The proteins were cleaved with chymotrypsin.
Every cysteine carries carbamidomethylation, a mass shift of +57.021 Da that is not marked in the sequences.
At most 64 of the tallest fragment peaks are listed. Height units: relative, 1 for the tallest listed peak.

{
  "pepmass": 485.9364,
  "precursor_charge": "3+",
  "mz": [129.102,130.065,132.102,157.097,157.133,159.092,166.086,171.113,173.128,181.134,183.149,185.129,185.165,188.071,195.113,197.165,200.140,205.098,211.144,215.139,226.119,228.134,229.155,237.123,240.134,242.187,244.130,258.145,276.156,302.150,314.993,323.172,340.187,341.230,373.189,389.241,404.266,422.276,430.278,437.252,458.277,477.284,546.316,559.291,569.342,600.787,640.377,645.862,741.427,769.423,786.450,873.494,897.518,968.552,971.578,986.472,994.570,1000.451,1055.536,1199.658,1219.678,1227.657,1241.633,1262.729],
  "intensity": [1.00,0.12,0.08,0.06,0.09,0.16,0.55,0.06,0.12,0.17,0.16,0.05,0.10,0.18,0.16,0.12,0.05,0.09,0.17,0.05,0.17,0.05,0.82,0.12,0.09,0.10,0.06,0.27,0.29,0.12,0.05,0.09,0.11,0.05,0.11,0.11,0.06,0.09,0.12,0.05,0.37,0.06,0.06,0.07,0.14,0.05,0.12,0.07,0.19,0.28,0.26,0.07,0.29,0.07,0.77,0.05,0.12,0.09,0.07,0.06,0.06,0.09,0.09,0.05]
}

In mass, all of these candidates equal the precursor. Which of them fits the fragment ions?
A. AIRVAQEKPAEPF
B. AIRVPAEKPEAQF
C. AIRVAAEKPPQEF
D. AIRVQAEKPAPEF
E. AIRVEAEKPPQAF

E, which is AIRVEAEKPPQAF.

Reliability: very high, 99%
Ion assignments:
y1: 166.086
y2: 237.123
y5: 559.291
b2: 185.129
b3: 341.230
b5: 569.342
b6: 640.377
b7: 769.423
b8: 897.518
b9: 994.570
b10++: 546.316
b11: 1219.678
b12++: 645.862
a2: 157.133
a7: 741.427
int PPQ: 323.172